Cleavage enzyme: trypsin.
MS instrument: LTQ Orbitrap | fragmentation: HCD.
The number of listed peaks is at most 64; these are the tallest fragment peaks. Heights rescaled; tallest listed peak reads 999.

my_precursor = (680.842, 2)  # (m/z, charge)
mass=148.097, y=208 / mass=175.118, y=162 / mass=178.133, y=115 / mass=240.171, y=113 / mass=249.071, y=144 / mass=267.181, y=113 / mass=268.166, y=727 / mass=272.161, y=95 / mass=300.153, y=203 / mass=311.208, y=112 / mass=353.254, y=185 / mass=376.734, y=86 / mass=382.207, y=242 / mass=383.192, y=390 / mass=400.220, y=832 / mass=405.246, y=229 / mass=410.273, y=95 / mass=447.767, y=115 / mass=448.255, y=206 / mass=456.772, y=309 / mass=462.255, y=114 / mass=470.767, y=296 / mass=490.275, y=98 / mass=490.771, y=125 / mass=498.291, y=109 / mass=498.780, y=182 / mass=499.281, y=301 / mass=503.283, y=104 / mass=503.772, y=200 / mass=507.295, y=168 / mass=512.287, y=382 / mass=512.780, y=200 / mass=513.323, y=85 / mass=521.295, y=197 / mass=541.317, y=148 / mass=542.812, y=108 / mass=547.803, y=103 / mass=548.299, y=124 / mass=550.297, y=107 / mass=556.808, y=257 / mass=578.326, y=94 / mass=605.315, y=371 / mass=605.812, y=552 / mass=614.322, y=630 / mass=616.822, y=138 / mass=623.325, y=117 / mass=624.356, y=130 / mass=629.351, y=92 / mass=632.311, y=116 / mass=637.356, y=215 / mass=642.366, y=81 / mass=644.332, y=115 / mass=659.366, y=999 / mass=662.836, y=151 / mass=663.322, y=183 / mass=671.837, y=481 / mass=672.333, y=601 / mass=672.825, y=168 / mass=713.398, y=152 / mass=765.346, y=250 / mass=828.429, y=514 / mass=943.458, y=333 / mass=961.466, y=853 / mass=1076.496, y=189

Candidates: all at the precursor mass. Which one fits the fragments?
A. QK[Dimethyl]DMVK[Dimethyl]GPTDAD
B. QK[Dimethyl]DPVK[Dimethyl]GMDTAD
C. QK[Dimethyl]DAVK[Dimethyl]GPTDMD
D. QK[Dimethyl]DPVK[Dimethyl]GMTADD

(D)
b and y ions matched in the spectrum: 7 for A, 9 for B, 5 for C and 12 for D.

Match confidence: highly likely, 90%
Peak labels: 961.466 -> y9, 400.220 -> b3, 268.166 -> b2-NH3, 614.322 -> b11^2+, 672.333 -> prec-NH3^2+, 605.812 -> b11-NH3^2+, 671.837 -> prec-H2O^2+, 383.192 -> b3-NH3, 512.287 -> b9-H2O^2+, 605.315 -> b11-H2O^2+, 943.458 -> y9-H2O, 470.767 -> b8^2+, 556.808 -> b10^2+, 765.346 -> y7, 382.207 -> b3-H2O, 405.246 -> b7^2+, 512.780 -> b9-NH3^2+, 521.295 -> b9^2+, 1076.496 -> y10, 353.254 -> int(PVK[Dimethyl]), 541.317 -> int(PVK[Dimethyl]GM), 249.071 -> y2, 616.822 -> y11^2+, 548.299 -> b10-NH3^2+, 462.255 -> b8-NH3^2+, 267.181 -> b2-H2O, 547.803 -> b10-H2O^2+, 272.161 -> int(K[Dimethyl]D), 410.273 -> int(PVK[Dimethyl]G), 578.326 -> b5-H2O, 376.734 -> b6^2+, 642.366 -> int(PVK[Dimethyl]GMT)